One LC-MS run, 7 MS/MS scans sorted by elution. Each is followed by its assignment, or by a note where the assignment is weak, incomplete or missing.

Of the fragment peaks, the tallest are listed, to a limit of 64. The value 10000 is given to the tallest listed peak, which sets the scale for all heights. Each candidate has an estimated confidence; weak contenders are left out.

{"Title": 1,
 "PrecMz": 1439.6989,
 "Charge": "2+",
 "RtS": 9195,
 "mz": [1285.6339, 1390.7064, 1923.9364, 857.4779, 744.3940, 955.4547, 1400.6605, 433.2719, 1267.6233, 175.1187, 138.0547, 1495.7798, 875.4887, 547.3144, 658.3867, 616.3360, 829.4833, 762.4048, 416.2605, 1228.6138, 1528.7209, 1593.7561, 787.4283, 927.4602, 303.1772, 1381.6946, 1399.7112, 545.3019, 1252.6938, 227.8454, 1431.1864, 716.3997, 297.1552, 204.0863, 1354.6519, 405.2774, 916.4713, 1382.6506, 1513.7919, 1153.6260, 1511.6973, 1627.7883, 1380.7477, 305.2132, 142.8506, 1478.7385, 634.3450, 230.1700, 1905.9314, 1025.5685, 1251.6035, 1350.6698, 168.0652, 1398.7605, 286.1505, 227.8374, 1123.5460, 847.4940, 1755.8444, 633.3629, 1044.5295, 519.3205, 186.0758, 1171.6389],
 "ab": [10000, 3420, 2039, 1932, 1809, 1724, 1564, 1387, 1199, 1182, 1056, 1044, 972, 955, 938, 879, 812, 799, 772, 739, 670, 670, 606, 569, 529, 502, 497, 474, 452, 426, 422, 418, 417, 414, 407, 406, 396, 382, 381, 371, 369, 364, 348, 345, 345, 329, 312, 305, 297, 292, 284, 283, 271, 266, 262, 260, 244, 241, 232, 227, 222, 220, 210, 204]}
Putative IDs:
* [+304.2071]-QNS[+79.9663]QLPAQVQN[+0.9840]GPSQEELEIQR [90%]
Calculated monoisotopic mass: 2877.3830 Da; Protein match: Protein enabled homolog (ENAH, Q8N8S7); Neutral mass: 2877.383 Da; Stretches of unproven order: S3-L5, P6-A7, P13-S14
Interpreted peaks: y1 = 175.1187 | y2-NH3 = 286.1505 | int. PAQ = 297.1552 | y2 = 303.1772 | whole tag = 305.2132 | a1 = 405.2774 | y3 = 416.2605 | b1 = 433.2719 | a2 = 519.3205 | y4 = 545.3019 | b2 = 547.3144 | b3-H3PO4 = 616.3360 | y5 = 658.3867 | b4-H3PO4 = 744.3940 | y6 = 787.4283 | b5-H3PO4 = 857.4779 | y7 = 916.4713 | a5 = 927.4602 | b5 = 955.4547 | b7-H3PO4 = 1025.5685 | y8 = 1044.5295 | b7 = 1123.5460 | b8-H3PO4 = 1153.6260 | y10 = 1228.6138 | b8 = 1251.6035 | b9-H3PO4 = 1252.6938 | y11-H2O = 1267.6233 | y11 = 1285.6339 | b9 = 1350.6698 | b10-H3PO4 = 1380.7477 | y12-H2O = 1382.6506 | prec-H3PO4++ = 1390.7064 | y12 = 1400.6605 | prec-NH3++ = 1431.1864 | b10 = 1478.7385 | b11-H3PO4 = 1495.7798 | y13-NH3 = 1511.6973 | y13 = 1528.7209 | b11 = 1593.7561 | y14 = 1627.7883 | y15 = 1755.8444 | y17-H2O = 1905.9314 | y17 = 1923.9364

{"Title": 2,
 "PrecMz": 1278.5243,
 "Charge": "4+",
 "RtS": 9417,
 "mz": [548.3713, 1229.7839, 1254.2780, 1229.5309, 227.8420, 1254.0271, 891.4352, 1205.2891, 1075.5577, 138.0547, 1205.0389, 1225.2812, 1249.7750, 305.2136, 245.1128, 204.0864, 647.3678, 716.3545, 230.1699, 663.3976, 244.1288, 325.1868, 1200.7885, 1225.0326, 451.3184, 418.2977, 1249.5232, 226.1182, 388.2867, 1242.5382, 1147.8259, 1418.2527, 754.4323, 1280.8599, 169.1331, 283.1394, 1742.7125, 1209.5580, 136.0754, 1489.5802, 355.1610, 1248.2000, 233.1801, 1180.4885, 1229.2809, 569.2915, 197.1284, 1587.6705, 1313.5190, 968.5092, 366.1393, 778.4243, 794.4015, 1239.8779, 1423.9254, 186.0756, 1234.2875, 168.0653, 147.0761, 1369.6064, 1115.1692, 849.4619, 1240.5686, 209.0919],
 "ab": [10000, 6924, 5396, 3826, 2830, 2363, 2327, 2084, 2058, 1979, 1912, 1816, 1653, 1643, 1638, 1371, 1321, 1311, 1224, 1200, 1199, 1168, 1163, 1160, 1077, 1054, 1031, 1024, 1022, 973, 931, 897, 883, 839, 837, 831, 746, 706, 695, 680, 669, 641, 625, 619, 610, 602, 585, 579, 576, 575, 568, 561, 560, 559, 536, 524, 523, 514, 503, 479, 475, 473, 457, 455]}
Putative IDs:
* [+304.2071]-LGGDEDGYEEEEDENS[+79.9663]RQS[+79.9663]EDDDS[+79.9663]ETEK[+304.2071]PEADDPK[+304.2071] [55%]
* [+304.2071]-LGGDEDGYEEEEDENS[+79.9663]RQS[+79.9663]EDDDSET[+79.9663]EK[+304.2071]PEADDPK[+304.2071] [20%]
Neutral mass: 5110.068 Da
Interpreted peaks (best match): imm. Y = 136.0754 | whole tag = 305.2136 | b1 = 418.2977 | y1 = 451.3184 | y2 = 548.3713 | b4 = 647.3678 | y3 = 663.3976 | y8++ = 754.4323 | y4 = 778.4243 | y5 = 849.4619 | b6 = 891.4352 | y12-H3PO4++ = 968.5092 | y7 = 1075.5577 | b9 = 1240.5686 | prec-H3PO4++++ = 1254.0271 | prec-H3PO4++++ isotope = 1254.2780 | b10 = 1369.6064 | b13 = 1742.7125

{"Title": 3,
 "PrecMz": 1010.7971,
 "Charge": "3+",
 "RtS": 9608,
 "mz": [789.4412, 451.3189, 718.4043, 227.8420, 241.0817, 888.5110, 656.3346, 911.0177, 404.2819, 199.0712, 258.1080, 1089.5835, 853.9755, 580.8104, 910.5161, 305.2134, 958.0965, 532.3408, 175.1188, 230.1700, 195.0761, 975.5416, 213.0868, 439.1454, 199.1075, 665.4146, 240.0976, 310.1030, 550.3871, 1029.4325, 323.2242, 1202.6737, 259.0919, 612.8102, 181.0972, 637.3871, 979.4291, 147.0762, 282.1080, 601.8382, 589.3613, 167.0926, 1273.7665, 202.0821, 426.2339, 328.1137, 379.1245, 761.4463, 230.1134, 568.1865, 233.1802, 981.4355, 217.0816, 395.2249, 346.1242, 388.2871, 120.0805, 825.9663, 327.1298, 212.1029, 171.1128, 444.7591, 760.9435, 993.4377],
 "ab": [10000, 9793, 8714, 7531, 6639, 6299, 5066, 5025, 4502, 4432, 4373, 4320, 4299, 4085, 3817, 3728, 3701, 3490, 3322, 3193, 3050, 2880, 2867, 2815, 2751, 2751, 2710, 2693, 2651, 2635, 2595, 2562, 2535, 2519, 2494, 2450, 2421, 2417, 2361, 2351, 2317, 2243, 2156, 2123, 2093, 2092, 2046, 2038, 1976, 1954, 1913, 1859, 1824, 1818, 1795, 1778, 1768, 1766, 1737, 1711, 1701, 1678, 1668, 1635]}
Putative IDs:
* [+304.2071]-VQGEAVSNIQENTQTPTVQEES[+79.9663]EE [75%]
* [+304.2071]-VQGEAVSNIQENTQT[+79.9663]PTVQEESEE [5%]
Protein match: Nascent polypeptide-associated complex subunit alpha (NACA, Q13765); Neutral mass: 3029.369 Da
Interpreted peaks (best match): int. GEA-H2O = 240.0976 | int. GEA = 258.1080 | y2-H2O = 259.0919 | whole tag = 305.2134 | y3-H3PO4 = 346.1242 | b1 = 404.2819 | int. PTVQ = 426.2339 | b2 = 532.3408 | b3 = 589.3613 | b4 = 718.4043 | a5 = 761.4463 | b5 = 789.4412 | b6 = 888.5110 | b7 = 975.5416 | y9-H3PO4 = 1029.4325 | b8 = 1089.5835 | b9 = 1202.6737

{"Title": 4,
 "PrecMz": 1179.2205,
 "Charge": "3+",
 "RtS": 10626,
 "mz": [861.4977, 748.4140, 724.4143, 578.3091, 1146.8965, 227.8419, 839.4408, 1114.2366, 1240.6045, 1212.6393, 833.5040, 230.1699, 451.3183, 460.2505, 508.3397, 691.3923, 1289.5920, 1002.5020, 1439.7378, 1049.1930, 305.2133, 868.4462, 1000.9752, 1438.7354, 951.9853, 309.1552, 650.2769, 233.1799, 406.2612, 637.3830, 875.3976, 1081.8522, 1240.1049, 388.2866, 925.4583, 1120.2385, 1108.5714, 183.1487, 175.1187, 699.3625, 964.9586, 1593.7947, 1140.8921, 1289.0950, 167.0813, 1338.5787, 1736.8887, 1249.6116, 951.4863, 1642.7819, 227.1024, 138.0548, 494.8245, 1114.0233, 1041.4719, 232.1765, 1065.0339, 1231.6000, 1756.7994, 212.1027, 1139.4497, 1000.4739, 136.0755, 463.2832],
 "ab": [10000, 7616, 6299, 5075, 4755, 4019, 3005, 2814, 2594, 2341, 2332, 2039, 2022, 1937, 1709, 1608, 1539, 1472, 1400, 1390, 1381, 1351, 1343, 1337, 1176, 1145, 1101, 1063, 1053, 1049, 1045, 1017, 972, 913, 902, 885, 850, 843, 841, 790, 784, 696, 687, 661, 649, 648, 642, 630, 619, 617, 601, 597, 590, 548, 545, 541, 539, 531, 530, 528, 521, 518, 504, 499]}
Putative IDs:
* [+304.2071]-TGDLGIPPNPEDRS[+79.9663]PS[+79.9663]PEPIYNSEGK[+304.2071] at M+1 [85%]
Calculated monoisotopic mass: 3533.6614 Da; Protein match: Splicing factor 1 (SF1, Q15637); Neutral mass: 3534.640 Da (M+1 peak); Stretches of unproven order: P7-N22
Interpreted peaks: imm. Y = 136.0755 | whole tag = 305.2133 | int. PPN = 309.1552 | b1 = 406.2612 | y1 = 451.3183 | b2 = 463.2832 | y2 = 508.3397 | b3 = 578.3091 | y3 = 637.3830 | int. PPNPED = 650.2769 | b4 = 691.3923 | y4 = 724.4143 | b5 = 748.4140 | a6 = 833.5040 | b6 = 861.4977 | b14-H3PO4++ = 868.4462 | b16-H3PO4++ = 1000.4739 | b16-H3PO4++ isotope = 1000.9752

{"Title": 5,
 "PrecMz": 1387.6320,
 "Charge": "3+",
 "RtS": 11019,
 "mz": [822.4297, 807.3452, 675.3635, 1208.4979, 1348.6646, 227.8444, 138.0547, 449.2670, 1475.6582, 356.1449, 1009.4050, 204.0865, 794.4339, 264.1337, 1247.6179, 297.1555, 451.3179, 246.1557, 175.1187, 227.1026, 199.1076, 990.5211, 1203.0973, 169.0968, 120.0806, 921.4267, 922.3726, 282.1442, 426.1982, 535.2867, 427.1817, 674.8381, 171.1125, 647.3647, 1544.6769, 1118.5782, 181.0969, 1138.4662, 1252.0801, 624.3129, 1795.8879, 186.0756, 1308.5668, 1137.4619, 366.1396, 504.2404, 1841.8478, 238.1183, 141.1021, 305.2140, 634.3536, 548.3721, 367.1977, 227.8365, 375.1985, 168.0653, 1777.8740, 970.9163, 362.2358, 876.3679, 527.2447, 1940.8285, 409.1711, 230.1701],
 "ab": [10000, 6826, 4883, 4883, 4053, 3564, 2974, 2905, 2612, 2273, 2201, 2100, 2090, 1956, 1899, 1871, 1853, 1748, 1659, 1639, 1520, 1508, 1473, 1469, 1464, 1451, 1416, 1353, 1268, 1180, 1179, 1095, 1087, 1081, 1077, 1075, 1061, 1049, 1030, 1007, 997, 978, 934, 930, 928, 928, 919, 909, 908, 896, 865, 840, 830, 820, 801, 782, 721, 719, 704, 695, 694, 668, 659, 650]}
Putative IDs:
* [+304.2071]-GSPEFPAQETPTTFPEEAPT[+79.9663]VSPAVAQSN[+0.9840]SSEEEAR at M+1 [90%]
Calculated monoisotopic mass: 4158.8755 Da; Protein match: Protein PRRC2B (PRRC2B, Q5JSZ5); Neutral mass: 4159.874 Da (M+1 peak); Stretches of unproven order: P3-E4, P6-A7, P11-S22, P23-V25, S30-E32
Interpreted peaks: imm. F = 120.0806 | int. PA-CO = 141.1021 | int. PA = 169.0968 | int. AV = 171.1125 | y1 = 175.1187 | int. TP-H2O = 181.0969 | int. TP = 199.1076 | int. PE = 227.1026 | y2 = 246.1557 | int. PAQ = 297.1555 | whole tag = 305.2140 | int. PEE = 356.1449 | b1 = 362.2358 | y3 = 375.1985 | int. PAQE = 426.1982 | int. PEEA = 427.1817 | b2 = 449.2670 | y4 = 504.2404 | int. PAQET = 527.2447 | a4 = 647.3647 | b4 = 675.3635 | a5 = 794.4339 | y7 = 807.3452 | b5 = 822.4297 | y18-H3PO4++ = 921.4267 | y8 = 922.3726 | b7 = 990.5211 | y9 = 1009.4050 | b8 = 1118.5782 | y10 = 1137.4619 | y10 isotope = 1138.4662 | y11 = 1208.4979 | b9 = 1247.6179 | b10 = 1348.6646 | y14 = 1475.6582 | y15-H2O = 1544.6769 | y18-H3PO4 = 1841.8478

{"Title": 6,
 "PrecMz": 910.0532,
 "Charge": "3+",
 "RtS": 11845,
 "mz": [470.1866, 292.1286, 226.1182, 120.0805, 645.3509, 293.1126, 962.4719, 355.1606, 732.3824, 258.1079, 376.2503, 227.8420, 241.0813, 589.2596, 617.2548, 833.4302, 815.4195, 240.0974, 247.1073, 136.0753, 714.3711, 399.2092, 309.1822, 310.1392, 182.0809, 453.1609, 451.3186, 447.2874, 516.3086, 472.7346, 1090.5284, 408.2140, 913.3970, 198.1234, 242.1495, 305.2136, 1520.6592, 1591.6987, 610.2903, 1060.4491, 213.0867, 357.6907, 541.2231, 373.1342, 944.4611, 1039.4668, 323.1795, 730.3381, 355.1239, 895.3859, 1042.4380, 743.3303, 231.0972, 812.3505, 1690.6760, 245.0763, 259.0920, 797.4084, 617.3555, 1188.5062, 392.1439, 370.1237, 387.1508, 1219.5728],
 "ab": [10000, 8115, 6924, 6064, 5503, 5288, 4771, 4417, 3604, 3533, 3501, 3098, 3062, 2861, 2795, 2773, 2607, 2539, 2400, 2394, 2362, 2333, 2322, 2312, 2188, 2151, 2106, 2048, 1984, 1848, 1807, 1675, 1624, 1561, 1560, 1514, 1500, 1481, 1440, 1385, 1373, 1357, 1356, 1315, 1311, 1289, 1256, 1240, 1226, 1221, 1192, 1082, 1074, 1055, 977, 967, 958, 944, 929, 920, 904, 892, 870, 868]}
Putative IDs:
* [+304.2071]-AAS[+79.9663]ESTEQEEGDAPQEDFIQY [99%]
Calculated monoisotopic mass: 2727.1397 Da; Protein match: Voltage-dependent calcium channel beta subunit-associated regulatory protein (CBARP, Q8N350); Neutral mass: 2727.138 Da; Stretches of unproven order: S3-E4, S5-E7, E9-A13, P14-I19
Interpreted peaks: imm. F = 120.0805 | imm. Y = 136.0753 | y1 = 182.0809 | y2-H2O = 292.1286 | y2-NH3 = 293.1126 | whole tag = 305.2136 | y2 = 310.1392 | int. QED-H2O = 355.1239 | int. PQE = 355.1606 | int. QED = 373.1342 | b1 = 376.2503 | int. EQE = 387.1508 | int. EDF = 392.1439 | b2 = 447.2874 | int. PQED = 470.1866 | b3-H3PO4 = 516.3086 | int. PQEDF = 617.2548 | b4-H3PO4 = 645.3509 | int. PQEDFI = 730.3381 | b5-H3PO4 = 732.3824 | b4 = 743.3303 | b5-H2O = 812.3505 | b6-H3PO4 = 833.4302 | b6-H2O = 913.3970 | b7-H3PO4 = 962.4719 | y8 = 1039.4668 | b7-H2O = 1042.4380 | b7 = 1060.4491 | b8-H3PO4 = 1090.5284 | b8 = 1188.5062 | b9-H3PO4 = 1219.5728 | b12-H3PO4 = 1520.6592 | b13-H3PO4 = 1591.6987

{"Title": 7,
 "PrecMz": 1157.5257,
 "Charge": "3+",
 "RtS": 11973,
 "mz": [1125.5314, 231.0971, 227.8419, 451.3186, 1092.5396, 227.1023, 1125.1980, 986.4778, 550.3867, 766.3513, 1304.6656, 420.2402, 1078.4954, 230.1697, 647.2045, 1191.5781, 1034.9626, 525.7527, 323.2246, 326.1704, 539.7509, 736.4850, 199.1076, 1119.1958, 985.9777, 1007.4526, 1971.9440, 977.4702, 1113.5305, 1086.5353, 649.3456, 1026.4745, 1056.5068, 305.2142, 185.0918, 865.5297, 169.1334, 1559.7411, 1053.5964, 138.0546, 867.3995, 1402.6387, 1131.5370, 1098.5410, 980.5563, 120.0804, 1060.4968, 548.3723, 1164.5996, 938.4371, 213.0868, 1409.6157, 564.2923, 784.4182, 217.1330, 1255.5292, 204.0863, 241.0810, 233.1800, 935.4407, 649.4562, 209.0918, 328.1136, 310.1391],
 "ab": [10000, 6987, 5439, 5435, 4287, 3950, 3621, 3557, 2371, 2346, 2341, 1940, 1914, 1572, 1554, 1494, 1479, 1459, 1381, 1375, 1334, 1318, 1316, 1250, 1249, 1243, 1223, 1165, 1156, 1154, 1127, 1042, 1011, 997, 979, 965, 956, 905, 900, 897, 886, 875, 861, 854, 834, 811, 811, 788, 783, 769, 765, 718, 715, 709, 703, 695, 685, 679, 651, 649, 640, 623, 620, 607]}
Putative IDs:
* [+304.2071]-DSGSDEDFLMEDDDDSDYGSSK[+304.2071]K[+304.2071] at M+1 [55%]
Neutral mass: 3469.555 Da (M+1 peak)
Interpreted peaks: imm. F = 120.0804 | whole tag = 305.2142 | b1 = 420.2402 | y1 = 451.3186 | b3 = 564.2923 | b5 = 766.3513 | y13-NH3++ = 1026.4745

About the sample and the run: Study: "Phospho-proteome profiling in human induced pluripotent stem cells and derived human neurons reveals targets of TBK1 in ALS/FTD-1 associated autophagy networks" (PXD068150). Biological source: Homo sapiens. Recorded for this sample: method: TMTpro 18-plex, Orbitrap HCD MS2. The peptides come from proteins digested with trypsin. Fragmentation | HCD.